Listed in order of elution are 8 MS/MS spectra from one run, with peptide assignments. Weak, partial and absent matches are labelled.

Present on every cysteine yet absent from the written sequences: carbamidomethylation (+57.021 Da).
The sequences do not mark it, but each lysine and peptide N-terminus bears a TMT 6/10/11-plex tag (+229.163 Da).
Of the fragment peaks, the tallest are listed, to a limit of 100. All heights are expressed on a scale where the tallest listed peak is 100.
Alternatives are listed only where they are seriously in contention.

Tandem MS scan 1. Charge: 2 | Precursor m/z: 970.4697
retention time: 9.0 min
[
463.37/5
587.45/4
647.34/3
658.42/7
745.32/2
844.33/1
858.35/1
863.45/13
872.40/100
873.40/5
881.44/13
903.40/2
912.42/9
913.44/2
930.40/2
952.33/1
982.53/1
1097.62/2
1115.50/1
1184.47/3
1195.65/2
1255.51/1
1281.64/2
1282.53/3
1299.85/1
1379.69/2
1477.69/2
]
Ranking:
* KAPSAS(ph)DS(ph)DSK (moderate)
* KAPS(ph)ASDS(ph)DSK (very weak)
Too few site-determining ions to place the modification firmly.
Peak identities, assuming the first: y2 at 463.37, b1 at 587.45, y4-H3PO4 at 647.34, b2 at 658.42, y4 at 745.32, b7-H3PO4 at 1097.62, y9-H3PO4 at 1184.47, b7 at 1195.65, y10-H3PO4 at 1255.51, y9 at 1282.53, b9-H3PO4 at 1379.69, b9 at 1477.69

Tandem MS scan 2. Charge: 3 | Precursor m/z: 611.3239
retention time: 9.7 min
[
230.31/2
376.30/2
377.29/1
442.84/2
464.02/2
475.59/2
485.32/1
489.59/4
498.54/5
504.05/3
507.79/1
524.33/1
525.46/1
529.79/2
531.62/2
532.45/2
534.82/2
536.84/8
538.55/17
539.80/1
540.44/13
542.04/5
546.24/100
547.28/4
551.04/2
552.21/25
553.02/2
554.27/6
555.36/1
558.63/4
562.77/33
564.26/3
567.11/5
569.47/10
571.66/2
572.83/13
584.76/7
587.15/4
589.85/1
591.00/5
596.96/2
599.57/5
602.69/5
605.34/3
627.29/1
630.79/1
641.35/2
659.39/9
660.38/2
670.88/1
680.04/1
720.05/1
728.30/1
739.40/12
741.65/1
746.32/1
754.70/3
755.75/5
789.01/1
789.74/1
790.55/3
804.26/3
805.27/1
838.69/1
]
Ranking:
* VRS(ph)PTRS(ph)PSVK (weak)
* VRSPT(ph)RS(ph)PSVK (very weak)
* VRSPTRS(ph)PS(ph)VK (very weak)
* VRS(ph)PTRSPS(ph)VK (very weak)
Too few site-determining ions to place the modification firmly.
Peak identities, assuming the first: y1 at 376.30, y6-H3PO4++ at 442.84, b6++ at 504.05, b7-H3PO4++ at 538.55, b3-H3PO4 at 554.27, b3-H3PO4 M+1 at 555.36, y3 at 562.77, y8++ at 591.00, y4-H2O at 641.35, y4 at 659.39, y4 M+1 at 660.38

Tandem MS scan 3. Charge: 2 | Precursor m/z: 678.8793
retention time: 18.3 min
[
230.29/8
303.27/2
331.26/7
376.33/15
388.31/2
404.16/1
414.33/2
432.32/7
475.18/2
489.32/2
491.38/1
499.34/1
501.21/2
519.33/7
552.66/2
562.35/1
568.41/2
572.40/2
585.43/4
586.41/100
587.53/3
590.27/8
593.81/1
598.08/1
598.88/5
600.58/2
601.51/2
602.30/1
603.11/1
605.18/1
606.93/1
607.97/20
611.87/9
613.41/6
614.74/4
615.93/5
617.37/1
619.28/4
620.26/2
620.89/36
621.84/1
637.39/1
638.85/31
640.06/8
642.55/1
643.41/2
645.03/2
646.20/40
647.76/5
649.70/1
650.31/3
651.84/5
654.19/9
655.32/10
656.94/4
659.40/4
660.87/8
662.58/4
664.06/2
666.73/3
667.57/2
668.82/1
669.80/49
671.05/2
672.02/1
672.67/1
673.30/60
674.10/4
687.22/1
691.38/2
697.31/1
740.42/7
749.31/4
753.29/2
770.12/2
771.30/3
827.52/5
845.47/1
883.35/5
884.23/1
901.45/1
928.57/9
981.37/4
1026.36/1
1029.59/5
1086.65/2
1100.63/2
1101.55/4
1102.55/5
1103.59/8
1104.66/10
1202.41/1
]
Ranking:
* TTSAT(ph)PLK (very strong)
Peak identities: b1 at 331.26, y1 at 376.33, b2 at 432.32, b3 at 519.33, y3-H2O at 568.41, y3 at 586.41, y3 M+1 at 587.53, b4 at 590.27, p-H2O++ at 669.80, b5-H3PO4 at 673.30, y5-H3PO4 at 740.42, b5 at 771.30, y6-H3PO4 at 827.52, y7-H3PO4 at 928.57, b7 at 981.37

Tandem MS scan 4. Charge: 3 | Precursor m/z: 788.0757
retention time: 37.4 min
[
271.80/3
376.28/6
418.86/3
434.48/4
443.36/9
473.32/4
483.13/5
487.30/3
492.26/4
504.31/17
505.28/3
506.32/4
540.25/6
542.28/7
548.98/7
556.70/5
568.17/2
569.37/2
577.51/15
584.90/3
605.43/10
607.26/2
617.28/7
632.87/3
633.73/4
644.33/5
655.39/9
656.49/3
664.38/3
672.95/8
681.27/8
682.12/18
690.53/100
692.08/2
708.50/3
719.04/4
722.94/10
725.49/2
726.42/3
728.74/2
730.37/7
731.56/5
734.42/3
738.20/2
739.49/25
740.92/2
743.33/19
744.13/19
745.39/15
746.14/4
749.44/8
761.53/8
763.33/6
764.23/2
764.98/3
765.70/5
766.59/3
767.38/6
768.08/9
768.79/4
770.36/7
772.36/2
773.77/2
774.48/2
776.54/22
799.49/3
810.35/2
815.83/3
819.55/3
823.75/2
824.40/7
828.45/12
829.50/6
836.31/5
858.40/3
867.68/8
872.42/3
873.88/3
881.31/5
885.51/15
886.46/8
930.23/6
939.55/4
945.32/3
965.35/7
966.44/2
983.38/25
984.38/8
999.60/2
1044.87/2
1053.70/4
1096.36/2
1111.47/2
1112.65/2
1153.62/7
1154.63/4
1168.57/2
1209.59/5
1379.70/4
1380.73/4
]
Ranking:
* RSS(ph)ITEPEGPNGPNIQK (moderate)
* RS(ph)SITEPEGPNGPNIQK (very weak)
Too few site-determining ions to place the modification firmly.
Peak identities, assuming the first: b3-H3PO4++ at 271.80, y1 at 376.28, b6-H3PO4++ or y6++ at 443.36, b2 at 473.32, y2 at 504.31, y2 M+1 at 505.28, b3-H3PO4 at 542.28, y8++ at 548.98, y9++ at 577.51, b9-H3PO4++ at 584.90, b8++ at 605.43, y3 at 617.28, b4-H3PO4 at 655.39, b4-H3PO4 M+1 at 656.49, y11-H2O++ at 681.27, b10++ or y11-NH3++ at 682.12, y11++ or b11-H3PO4++ at 690.53, b12-H3PO4++ at 719.04, b11++ at 739.49, b13-H3PO4++ at 767.38, b12++ at 768.08, b14-H3PO4++ at 824.40, y5 at 828.45, y5 M+1 at 829.50, y6 at 885.51, y6 M+1 at 886.46, b6 at 983.38, b6 M+1 at 984.38, y7 at 999.60, b8-H3PO4 at 1111.47, y9 at 1153.62, y9 M+1 at 1154.63, b9-H3PO4 at 1168.57, b8 at 1209.59

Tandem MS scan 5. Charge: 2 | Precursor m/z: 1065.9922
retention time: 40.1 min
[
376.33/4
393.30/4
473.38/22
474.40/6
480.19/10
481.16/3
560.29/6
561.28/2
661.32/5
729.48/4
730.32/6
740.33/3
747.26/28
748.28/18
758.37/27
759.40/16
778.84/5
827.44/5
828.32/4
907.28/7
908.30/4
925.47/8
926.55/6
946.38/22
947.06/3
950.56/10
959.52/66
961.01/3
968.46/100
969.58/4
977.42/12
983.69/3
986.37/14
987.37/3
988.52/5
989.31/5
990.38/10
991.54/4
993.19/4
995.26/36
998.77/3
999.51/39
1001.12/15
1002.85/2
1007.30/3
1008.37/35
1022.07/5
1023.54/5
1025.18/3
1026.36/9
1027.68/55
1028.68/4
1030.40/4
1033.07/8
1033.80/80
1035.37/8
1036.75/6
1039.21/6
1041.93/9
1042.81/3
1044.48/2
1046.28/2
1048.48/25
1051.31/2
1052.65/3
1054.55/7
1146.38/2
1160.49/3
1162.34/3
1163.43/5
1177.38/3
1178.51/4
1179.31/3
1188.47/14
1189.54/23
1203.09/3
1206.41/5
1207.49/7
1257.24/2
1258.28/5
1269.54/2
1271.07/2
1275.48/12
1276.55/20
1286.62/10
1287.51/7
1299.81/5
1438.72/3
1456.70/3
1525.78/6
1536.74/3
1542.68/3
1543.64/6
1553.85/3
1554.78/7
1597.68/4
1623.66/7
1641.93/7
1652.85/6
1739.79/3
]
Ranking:
* YSPTS(ph)PTYS(ph)PTSPK (strong)
Peak identities: y1 at 376.33, b1 at 393.30, y2 at 473.38, y2 M+1 at 474.40, b2 at 480.19, b2 M+1 at 481.16, y3 at 560.29, y3 M+1 at 561.28, y4 at 661.32, y5-H2O at 740.33, b5-H3PO4 at 747.26, y5 at 758.37, y5 M+1 at 759.40, y6 at 925.47, y6 M+1 at 926.55, y7-H3PO4 at 990.38, y7-H3PO4 M+1 at 991.54, a8 at 1178.51, b8-H2O or y9-H3PO4 at 1188.47, y8 at 1189.54, b8 at 1206.41, y9-NH3 at 1269.54, b9-H3PO4 at 1275.48, y9 at 1286.62, y9 M+1 at 1287.51, y11-H3PO4 at 1456.70, y11-H2O at 1536.74, a11 at 1543.64, y12-H3PO4 at 1553.85, y11 at 1554.78

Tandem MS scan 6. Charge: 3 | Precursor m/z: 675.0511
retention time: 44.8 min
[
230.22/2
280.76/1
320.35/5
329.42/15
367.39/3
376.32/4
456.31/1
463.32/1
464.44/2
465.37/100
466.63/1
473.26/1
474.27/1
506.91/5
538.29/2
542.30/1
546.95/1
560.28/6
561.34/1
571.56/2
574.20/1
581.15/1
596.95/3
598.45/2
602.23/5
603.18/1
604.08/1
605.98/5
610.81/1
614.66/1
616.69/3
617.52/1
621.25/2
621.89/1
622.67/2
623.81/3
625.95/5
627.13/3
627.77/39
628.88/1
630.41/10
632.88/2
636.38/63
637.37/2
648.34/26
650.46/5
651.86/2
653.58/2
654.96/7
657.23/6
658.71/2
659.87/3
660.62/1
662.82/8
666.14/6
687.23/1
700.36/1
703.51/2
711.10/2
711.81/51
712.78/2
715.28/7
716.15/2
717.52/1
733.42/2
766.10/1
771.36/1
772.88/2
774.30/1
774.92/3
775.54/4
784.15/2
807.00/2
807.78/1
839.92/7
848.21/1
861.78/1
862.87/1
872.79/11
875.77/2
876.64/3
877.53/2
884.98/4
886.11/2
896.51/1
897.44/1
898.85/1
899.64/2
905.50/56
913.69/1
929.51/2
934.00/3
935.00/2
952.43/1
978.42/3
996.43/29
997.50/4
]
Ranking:
* ENELPTT(ph)PVKK (very strong)
Peak identities: y1 at 376.32, y4++ at 465.37, y5-H3PO4++ at 506.91, b3 at 602.23, b3 M+1 at 603.18, y7-H3PO4++ at 605.98, y7++ at 654.96, y8++ at 711.81, b4 at 715.28, b4 M+1 at 716.15, b10-H3PO4++ at 775.54, b7-H3PO4 at 996.43, b7-H3PO4 M+1 at 997.50

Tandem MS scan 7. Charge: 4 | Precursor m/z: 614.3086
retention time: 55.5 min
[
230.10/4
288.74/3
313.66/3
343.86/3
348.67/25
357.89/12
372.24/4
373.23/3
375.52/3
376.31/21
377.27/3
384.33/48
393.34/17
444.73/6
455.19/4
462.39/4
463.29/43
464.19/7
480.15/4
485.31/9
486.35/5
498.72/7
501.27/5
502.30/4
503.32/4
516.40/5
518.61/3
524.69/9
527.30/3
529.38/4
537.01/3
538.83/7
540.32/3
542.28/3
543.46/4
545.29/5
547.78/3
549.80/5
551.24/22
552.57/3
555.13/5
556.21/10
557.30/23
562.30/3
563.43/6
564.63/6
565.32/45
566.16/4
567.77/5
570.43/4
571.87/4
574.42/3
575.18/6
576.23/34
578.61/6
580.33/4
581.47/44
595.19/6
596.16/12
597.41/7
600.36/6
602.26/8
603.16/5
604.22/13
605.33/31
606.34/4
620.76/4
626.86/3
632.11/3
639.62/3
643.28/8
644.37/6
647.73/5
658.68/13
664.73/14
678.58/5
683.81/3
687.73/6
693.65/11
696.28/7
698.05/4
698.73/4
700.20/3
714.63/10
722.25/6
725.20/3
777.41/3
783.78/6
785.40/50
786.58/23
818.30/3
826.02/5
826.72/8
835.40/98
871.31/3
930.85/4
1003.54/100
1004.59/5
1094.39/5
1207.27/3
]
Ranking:
* AALQTAPESADDS(ph)PSQLSK (strong)
Peak identities: b5++ at 357.89, b2 at 372.24, y1 at 376.31, y1 M+1 at 377.27, b6++ at 393.34, y2 at 463.29, y2 M+1 at 464.19, b3 at 485.31, y3 at 576.23, y9++ or b11++ at 643.28, b5 at 714.63, b6 at 785.40, b6 M+1 at 786.58, y13++ at 835.40

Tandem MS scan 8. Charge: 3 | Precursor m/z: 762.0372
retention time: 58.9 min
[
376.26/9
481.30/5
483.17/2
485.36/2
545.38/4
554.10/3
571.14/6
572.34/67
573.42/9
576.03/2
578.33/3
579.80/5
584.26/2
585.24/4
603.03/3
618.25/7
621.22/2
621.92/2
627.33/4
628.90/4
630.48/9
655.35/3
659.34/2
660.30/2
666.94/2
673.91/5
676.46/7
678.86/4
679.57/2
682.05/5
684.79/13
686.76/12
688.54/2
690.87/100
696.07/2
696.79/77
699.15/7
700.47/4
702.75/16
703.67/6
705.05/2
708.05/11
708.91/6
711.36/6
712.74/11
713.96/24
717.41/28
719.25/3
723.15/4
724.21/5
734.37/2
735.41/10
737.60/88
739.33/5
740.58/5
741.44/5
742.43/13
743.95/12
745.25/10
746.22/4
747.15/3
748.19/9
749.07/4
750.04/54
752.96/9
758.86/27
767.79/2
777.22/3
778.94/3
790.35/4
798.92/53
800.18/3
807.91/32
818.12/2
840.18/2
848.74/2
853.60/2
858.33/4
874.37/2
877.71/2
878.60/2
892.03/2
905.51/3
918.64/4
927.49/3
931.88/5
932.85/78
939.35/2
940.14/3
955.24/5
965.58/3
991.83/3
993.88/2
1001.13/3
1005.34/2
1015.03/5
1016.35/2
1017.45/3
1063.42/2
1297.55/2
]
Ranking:
* EAAGFLDRS(ph)TSST(ph)PVK (strong)
* EAAGFLDRST(ph)SST(ph)PVK (very weak)
Too few site-determining ions to place the modification firmly.
Peak identities, assuming the first: y1 at 376.26, y3 at 572.34, y3 M+1 at 573.42, b9-H3PO4++ at 579.80, b10-H3PO4++ at 630.48, y4-H3PO4 at 655.35, b11-H3PO4++ at 673.91, y10-H3PO4++ at 684.79, b11-H2O++ at 713.96, b12-H3PO4++ at 717.41, y4-H2O at 735.41, y5-H3PO4 at 742.43, b13-H3PO4++ at 807.91, y6 at 927.49

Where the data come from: Sample organism: Homo sapiens. The study examines how short (3 h) amino acid withdrawal remodels the phosphoproteome of cytosolic and nuclear fractions of HEK293T cells. Fractionated samples from fed and starved cells were combined by TMT labelling, enriched for phosphopeptides and split into high-pH fractions. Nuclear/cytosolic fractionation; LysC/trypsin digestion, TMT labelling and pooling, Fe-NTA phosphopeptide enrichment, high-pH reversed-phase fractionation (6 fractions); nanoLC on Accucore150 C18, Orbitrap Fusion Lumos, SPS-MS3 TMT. Cleaved with trypsin. For these measurements the instrument was Orbitrap Fusion Lumos and fragmentation was done by CID. Expect fragment mass errors of up to 0.5 m/z.